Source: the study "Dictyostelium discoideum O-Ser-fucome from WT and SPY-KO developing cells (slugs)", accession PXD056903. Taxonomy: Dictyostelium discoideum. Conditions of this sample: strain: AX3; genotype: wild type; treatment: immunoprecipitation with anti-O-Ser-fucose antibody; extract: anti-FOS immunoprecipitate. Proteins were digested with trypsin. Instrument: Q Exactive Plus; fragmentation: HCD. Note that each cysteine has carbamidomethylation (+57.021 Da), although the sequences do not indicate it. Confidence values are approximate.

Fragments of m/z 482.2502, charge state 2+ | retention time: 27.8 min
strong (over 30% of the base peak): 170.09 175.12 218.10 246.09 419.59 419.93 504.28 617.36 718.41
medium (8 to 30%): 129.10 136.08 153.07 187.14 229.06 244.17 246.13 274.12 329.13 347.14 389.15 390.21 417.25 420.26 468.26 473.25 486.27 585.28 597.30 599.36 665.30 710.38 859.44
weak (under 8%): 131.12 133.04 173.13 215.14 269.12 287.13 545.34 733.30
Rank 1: NMTISIER
Assignment confidence: 99%
Modified residues: none; Calculated monoisotopic mass: 962.4855 Da; Share of listed intensity explained: 51%; Source protein: Nuclear pore complex protein nup54 (nup54, Q55BX5); Residues: 408-415; Protein's organism: Dictyostelium discoideum; Precursor neutral mass: 962.486 Da
Labelled peaks:
- 175.12: y1 +R
- 417.25: y3 +IE
- 504.28: y4 +S
- 617.36: y5 +I
- 718.41: y6 +T
- 246.09: b2 +NM
- 347.14: b3 +T
- 287.13: y2-17
- 486.27: y4-18
- 229.06: b2-17
- 329.13: b3-18
- 218.10: a2
- 473.25: parent-18(2+)
- 187.14: internal TI-28
- 215.14: internal TI
Another precursor seems to contribute: ICLDCALESHPK (3+), giving y2 244.17, b2 274.12, y4 468.26, y5 597.30, y6 710.38, b6 733.30